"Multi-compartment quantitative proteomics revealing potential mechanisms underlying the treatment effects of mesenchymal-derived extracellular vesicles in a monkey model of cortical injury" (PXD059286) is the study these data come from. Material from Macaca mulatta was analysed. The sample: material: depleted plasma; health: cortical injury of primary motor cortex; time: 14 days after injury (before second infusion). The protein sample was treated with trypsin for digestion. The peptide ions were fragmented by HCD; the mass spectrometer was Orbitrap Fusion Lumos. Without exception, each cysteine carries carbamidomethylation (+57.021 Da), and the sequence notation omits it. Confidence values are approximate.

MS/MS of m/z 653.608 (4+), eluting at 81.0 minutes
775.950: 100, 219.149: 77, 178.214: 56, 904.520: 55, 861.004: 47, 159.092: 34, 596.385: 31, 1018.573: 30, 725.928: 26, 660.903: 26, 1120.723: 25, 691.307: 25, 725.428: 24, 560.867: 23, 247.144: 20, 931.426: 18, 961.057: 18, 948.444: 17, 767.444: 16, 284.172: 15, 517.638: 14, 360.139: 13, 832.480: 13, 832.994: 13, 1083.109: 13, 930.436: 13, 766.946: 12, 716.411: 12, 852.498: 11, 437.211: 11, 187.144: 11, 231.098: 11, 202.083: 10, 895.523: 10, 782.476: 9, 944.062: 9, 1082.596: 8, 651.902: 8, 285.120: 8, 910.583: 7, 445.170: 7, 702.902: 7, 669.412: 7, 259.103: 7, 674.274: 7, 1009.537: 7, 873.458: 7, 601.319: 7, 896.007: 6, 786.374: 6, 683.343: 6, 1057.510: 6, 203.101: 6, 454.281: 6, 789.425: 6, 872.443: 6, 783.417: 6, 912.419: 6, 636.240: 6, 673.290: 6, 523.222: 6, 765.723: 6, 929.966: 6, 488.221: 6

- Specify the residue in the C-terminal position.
  K (lysine).

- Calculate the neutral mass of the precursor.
  The neutral mass is 2610.403 Da, from (m/z − 1.00728) × 4.

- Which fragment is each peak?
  [(202.083, "internal SN"), (203.101, "internal TE-CO"), (219.149, "a2"), (231.098, "internal TE"), (247.144, "b2"), (259.103, "internal SNG"), (284.172, "y2"), (360.139, "internal TEE"), (454.281, "y4"), (488.221, "b5-NH3"), (517.638, "y14^3+"), (560.867, "y10^2+"), (596.385, "y11^2+"), (651.902, "y12-H2O^2+"), (660.903, "y12^2+"), (669.412, "y6"), (673.290, "b7-H2O"), (674.274, "b7-NH3"), (691.307, "b7"), (716.411, "y13-H2O^2+"), (725.428, "y13^2+"), (725.928, "y13^2+ 13C"), (766.946, "y14-H2O^2+"), (767.444, "y14-NH3^2+"), (775.950, "y14^2+"), (786.374, "b8-H2O"), (832.480, "y15^2+"), (852.498, "y16-NH3^2+"), (861.004, "y16^2+"), (895.523, "y17-H2O^2+"), (896.007, "y17-NH3^2+"), (904.520, "y17^2+"), (910.583, "y8"), (930.436, "b10-H2O"), (931.426, "b10-NH3"), (948.444, "b10"), (961.057, "y18^2+"), (1018.573, "y19^2+"), (1082.596, "y21^2+"), (1120.723, "y10")]

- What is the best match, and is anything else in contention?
  VFSNGADLSGITEEAPLKLSKAVHK
ID confidence: confident, 99%
Also possible: none

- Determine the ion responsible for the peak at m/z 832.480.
  It is y15^2+ at m/z 832.480: the last 15 residues (ITEEAPLKLSKAVHK), charge 2+.

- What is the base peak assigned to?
  Peak at m/z 775.950, assigned y14^2+: the last 14 residues (TEEAPLKLSKAVHK), charge 2+.

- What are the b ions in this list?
  b2, b7 and b10.

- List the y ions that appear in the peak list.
  y2, y4, y6, y8, y10, y11, y12, y13, y14, y15, y16, y17, y18, y19 and y21.